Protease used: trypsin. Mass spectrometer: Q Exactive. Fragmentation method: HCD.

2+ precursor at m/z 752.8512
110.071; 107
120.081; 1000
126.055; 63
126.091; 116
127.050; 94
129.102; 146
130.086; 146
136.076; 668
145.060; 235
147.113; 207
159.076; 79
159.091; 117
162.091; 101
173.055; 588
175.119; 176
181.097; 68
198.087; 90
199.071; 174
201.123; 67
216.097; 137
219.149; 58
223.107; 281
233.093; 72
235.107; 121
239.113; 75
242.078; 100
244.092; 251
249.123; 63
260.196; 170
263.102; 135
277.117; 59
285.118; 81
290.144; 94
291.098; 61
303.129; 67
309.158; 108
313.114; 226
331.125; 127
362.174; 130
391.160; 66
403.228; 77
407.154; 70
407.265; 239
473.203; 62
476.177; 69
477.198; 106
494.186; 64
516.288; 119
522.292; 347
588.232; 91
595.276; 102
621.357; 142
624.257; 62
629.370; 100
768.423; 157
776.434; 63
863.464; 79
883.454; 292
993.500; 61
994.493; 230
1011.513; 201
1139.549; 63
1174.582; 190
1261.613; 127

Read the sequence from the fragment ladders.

The neutral mass calculated from the precursor m/z 752.8512 and charge 2+ is 1503.688 Da.

y ladder as read from the C-terminus, with water plus a proton (19.018) as the base:
y1 147.113: +128.095 = K
y2 260.196: +113.083 = L/I
y3 407.265: +147.069 = F
y4 522.292: +115.027 = D
y5 621.357: +99.065 = V
y6 768.423: +147.066 = F
y7 883.454: +115.031 = D
y8 1011.513: +128.059 = Q
y9 1174.582: +163.069 = Y
y10 1261.613: +87.031 = S
Remainder from the last y ion to MH+: 243.08 = possibly D + Q, or E + N, or G + W

b series | from N-terminus | start H+ (1.007):
b2 173.055: +172.048 = possibly D + G
b3 244.092: +71.037 = A
b4 331.125: +87.033 = S
b5 494.186: +163.061 = Y

Reading, N- to C-terminus: [gap 172.048]ASYQDFVDFLK (unresolved stretches are given as masses). I and L are not distinguished.

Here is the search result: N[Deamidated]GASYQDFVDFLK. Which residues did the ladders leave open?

172.048: N[Deamidated]G, 172.048 by calculation
Total: 1503.688 Da calculated, 1503.688 Da from the precursor.

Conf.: 0.98
Marked peaks: 120.081 -> imm. F | 129.102 -> y1-H2O | 130.086 -> y1-NH3 | 136.076 -> imm. Y | 145.060 -> a2 | 147.113 -> y1 | 159.076 -> internal AS | 173.055 -> b2 | 216.097 -> a3 | 235.107 -> internal DF-CO | 244.092 -> b3 | 260.196 -> y2 | 263.102 -> internal DF | 303.129 -> a4 | 313.114 -> b4-H2O | 331.125 -> b4 | 391.160 -> internal QDF | 407.154 -> internal YQD | 407.265 -> y3 | 476.177 -> b5-H2O | 477.198 -> internal DFVD | 494.186 -> b5 | 522.292 -> y4 | 621.357 -> y5 | 768.423 -> y6 | 883.454 -> y7 | 993.500 -> y8-H2O | 994.493 -> y8-NH3 | 1011.513 -> y8 | 1174.582 -> y9 | 1261.613 -> y10